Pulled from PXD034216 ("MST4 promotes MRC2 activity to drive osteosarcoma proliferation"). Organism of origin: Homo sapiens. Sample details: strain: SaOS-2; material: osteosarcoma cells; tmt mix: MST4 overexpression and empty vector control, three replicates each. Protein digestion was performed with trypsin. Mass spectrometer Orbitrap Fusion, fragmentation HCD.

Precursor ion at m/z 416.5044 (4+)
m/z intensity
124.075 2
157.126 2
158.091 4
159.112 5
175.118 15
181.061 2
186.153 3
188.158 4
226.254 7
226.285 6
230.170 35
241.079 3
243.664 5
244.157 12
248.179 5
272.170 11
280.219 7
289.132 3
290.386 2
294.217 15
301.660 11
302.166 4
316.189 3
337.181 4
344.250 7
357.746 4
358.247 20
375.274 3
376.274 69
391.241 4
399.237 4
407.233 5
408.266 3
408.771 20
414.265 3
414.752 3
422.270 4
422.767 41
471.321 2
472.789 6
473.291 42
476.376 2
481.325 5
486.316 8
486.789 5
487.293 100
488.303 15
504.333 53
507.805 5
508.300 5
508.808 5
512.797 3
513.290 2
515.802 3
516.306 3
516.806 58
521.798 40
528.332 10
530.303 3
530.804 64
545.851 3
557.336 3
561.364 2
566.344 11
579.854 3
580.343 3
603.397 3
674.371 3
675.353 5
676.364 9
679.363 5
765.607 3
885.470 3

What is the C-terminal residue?
K = lysine.

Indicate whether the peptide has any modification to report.
Yes. Present: a TMT 6/10/11-plex tag on the N-terminus, a TMT 6/10/11-plex tag on K1 and a TMT 6/10/11-plex tag on K8.

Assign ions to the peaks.
376.274 -> y1; 504.333 -> y2; 603.397 -> y3; 294.217 -> b1²⁺; 358.247 -> b2²⁺; 422.767 -> b3²⁺; 487.293 -> b4²⁺; 530.804 -> b5²⁺; 580.343 -> b6²⁺; 244.157 -> y2-NH3²⁺; 521.798 -> b5-H2O²⁺; 230.170 -> cleaved tag

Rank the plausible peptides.
[+229.1629]-K[+229.1629]QEESVQK[+229.1629], 99%

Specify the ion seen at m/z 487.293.
Assignment for m/z 487.293: b4²⁺, i.e. the first 4 residues (KQEE), charge 2+.